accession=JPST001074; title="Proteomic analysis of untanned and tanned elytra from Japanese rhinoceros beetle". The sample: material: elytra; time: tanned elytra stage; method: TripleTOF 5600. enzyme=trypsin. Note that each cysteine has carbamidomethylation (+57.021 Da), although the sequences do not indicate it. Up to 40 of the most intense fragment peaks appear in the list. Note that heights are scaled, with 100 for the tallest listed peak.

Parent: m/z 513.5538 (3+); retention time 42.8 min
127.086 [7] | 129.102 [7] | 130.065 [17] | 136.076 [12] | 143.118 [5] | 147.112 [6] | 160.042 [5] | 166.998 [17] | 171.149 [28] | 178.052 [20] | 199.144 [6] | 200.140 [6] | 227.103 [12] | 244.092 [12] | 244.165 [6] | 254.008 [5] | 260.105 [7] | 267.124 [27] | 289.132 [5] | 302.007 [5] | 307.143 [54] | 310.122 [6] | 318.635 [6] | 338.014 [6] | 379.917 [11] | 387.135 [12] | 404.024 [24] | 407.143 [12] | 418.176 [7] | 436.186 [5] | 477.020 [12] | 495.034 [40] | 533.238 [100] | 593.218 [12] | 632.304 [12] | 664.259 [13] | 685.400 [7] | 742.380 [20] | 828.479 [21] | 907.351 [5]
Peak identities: y1 +K = 147.11, y2 +C = 307.14, y3 +E = 436.19, y4 +P = 533.24, y4^2 = 267.12, y5 +V = 632.30, b2 +VC = 260.11, b3 +M[+15.9949] = 407.14, b4 +W = 593.22, b5 +A = 664.26, b7 +DQ = 907.35, y1-H2O = 129.10, y2-H2O = 289.13, y3-H2O = 418.18, internal PE = 227.10, internal DQ = 244.09, internal PEC = 387.14
Best hit: VCM[+15.9949]WADQVPECK (confidence 0.98)
Mods: oxidation on M3
Calculated mass: 1537.6364 Da
Error: +2.1 ppm
Share of listed intensity explained: 51%
Cleavages seen: 9 of 11
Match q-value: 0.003
Measured neutral mass: 1537.640 Da
Stretches of unproven order: V1-C2, D6-Q7